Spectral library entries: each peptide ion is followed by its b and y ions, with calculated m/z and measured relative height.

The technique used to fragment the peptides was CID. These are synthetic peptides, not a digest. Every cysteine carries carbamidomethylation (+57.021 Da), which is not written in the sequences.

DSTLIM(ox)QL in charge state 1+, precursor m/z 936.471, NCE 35
407.196 ... 100 = y_3
417.198 ... 8 = b_4
520.280 ... 36 = y_4
530.282 ... 27 = b_5
633.364 ... 26 = y_5
677.317 ... 65 = b_6
734.412 ... 31 = y_6
805.376 ... 80 = b_7
821.444 ... 5 = y_7

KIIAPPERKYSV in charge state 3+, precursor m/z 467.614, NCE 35
205.118 ... 1 = y_2
242.186 ... 3 = b_2
326.692 ... 7 = y_5^2+
355.270 ... 1 = b_3
426.307 ... 4 = b_4
439.740 ... 2 = y_7^2+
488.267 ... 77 = y_8^2+
517.329 ... 1 = b_9^2+
523.360 ... 28 = b_5
580.327 ... 97 = y_10^2+
598.861 ... 3 = b_10^2+
636.869 ... 100 = y_11^2+
642.377 ... 8 = b_11^2+
652.378 ... 2 = y_5
749.456 ... 1 = b_7
878.473 ... 3 = y_7
975.526 ... 5 = y_8
1046.563 ... 2 = y_9

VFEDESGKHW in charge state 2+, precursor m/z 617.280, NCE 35
205.097 ... 88 = y_1
247.144 ... 18 = b_2
342.156 ... 29 = y_2
372.177 ... 24 = y_6^2+
376.187 ... 35 = b_3
429.691 ... 12 = y_7^2+
470.251 ... 29 = y_3
491.214 ... 53 = b_4
494.212 ... 24 = y_8^2+
515.235 ... 94 = b_9^2+
527.273 ... 18 = y_4
567.746 ... 76 = y_9^2+
743.347 ... 35 = y_6
764.310 ... 12 = b_7
858.374 ... 59 = y_7
987.417 ... 35 = y_8
1029.464 ... 100 = b_9

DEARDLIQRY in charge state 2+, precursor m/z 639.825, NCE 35
245.077 ... 2 = b_2
338.182 ... 2 = y_2
466.241 ... 4 = y_3
472.215 ... 4 = b_4
482.272 ... 1 = y_7^2+
517.791 ... 100 = y_8^2+
549.289 ... 46 = b_9^2+
579.325 ... 6 = y_4
582.312 ... 93 = y_9^2+
587.242 ... 13 = b_5
692.409 ... 19 = y_5
700.326 ... 3 = b_6
807.436 ... 7 = y_6
813.410 ... 9 = b_7
941.469 ... 6 = b_8

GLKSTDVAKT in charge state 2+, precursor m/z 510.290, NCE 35
171.113 ... 2 = b_2
248.160 ... 11 = y_2
299.208 ... 9 = b_3
301.661 ... 3 = b_6^2+
317.674 ... 1 = y_6^2+
319.198 ... 6 = y_3
351.195 ... 2 = b_7^2+
386.240 ... 9 = b_4
386.714 ... 4 = b_8^2+
418.266 ... 30 = y_4
425.237 ... 54 = y_8^2+
450.761 ... 18 = b_9^2+
481.779 ... 3 = y_9^2+
487.287 ... 10 = b_5
533.293 ... 5 = y_5
602.314 ... 61 = b_6
634.341 ... 16 = y_6
701.383 ... 20 = b_7
721.373 ... 60 = y_7
772.420 ... 100 = b_8
849.468 ... 12 = y_8
900.515 ... 15 = b_9